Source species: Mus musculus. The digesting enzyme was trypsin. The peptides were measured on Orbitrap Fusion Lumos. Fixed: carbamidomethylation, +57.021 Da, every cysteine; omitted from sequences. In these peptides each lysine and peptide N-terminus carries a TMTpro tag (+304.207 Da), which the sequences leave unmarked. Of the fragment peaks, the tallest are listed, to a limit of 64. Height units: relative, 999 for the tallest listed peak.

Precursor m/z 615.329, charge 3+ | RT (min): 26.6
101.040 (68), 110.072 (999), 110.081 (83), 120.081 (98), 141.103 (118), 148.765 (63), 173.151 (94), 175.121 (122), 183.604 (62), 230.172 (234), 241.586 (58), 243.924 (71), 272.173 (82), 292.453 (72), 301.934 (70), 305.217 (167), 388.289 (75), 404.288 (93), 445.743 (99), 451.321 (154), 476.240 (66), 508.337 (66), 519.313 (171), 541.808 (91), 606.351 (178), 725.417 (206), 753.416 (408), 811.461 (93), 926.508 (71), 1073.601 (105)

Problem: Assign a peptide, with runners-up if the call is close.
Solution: VDSFHESTEGK, confident, 99%

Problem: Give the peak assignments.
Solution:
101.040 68 ?
110.072 999 imm H
110.081 83 ?
120.081 98 imm F
141.103 118 ?
148.765 63 ?
173.151 94 ?
175.121 122 ?
183.604 62 ?
230.172 234 ?
241.586 58 ?
243.924 71 ?
272.173 82 ?
292.453 72 ?
301.934 70 ?
305.217 167 cleaved tag
388.289 75 ?
404.288 93 b1
445.743 99 b5^2
451.321 154 y1
476.240 66 ?
508.337 66 y2
519.313 171 b2
541.808 91 ?
606.351 178 b3
725.417 206 a4
753.416 408 b4
811.461 93 ?
926.508 71 ?
1073.601 105 ?

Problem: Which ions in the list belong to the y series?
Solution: y1 and y2.

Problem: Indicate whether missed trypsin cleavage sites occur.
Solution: Zero missed sites.